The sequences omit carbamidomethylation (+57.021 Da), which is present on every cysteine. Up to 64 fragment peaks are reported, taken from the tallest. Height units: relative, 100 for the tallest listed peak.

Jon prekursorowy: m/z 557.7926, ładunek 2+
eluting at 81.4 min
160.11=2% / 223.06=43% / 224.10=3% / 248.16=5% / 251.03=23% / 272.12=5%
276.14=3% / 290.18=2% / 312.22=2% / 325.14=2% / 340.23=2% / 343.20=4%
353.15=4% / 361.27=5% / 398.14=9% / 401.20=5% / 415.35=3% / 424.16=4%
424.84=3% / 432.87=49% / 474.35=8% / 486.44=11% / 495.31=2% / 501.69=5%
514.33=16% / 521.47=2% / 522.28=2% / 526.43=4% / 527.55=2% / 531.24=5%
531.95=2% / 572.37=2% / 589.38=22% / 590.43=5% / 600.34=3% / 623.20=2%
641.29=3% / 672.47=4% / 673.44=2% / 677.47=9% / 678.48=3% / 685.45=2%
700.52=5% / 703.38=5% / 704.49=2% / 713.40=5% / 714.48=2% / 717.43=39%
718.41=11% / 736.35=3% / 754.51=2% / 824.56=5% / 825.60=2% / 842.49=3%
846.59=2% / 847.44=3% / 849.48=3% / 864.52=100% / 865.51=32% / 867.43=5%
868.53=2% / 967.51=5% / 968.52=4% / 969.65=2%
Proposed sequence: SYFQDLLTK
Chance of being right: 99%
Theoretical neutral mass: 1113.5706 Da
Bonds covered: 8 of 8
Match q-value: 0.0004
Source protein: Protein p97 cilium adhesin (P97, Q601L9)
Species: Mesomycoplasma hyopneumoniae
Peptide ends: one end was not made by the enzyme
Order taken from the database: none
Ions assigned: 223.06 a2, 248.16 y2, 251.03 b2, 343.20 y3-H2O, 361.27 y3, 398.14 b3, 432.87 y7++, 474.35 y4, 514.33 y8++, 589.38 y5, 590.43 y5 M+1, 641.29 b5, 717.43 y6, 718.41 y6 M+1, 736.35 b6-H2O, 846.59 y7-H2O, 847.44 y7-NH3, 849.48 b7-H2O, 864.52 y7, 865.51 y7 M+1, 867.43 b7, 868.53 b7 M+1, 968.52 b8, 969.65 b8 M+1

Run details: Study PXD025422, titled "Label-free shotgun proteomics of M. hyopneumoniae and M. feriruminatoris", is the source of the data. The study covers Mesomycoplasma hyopneumoniae 232 and Mycoplasma feriruminatoris. Whole-proteome label-free shotgun comparison of a slow-growing mycoplasma (M. hyopneumoniae) and a fast-growing one (M. feriruminatoris) to study proteome features linked to growth rate. Cells of each species were grown in their own medium, lysed with urea or SDS buffer, with two biological replicates per condition and species. Conditions of this sample: strain: 232; material: cells; medium: Hayflick medium without glucose with 0.5% sodium pyruvate; time: 48 h growth. The protease here was trypsin. Run on LTQ Orbitrap Velos, fragmented with CID. The fragment scans are low resolution (about ±0.5 m/z).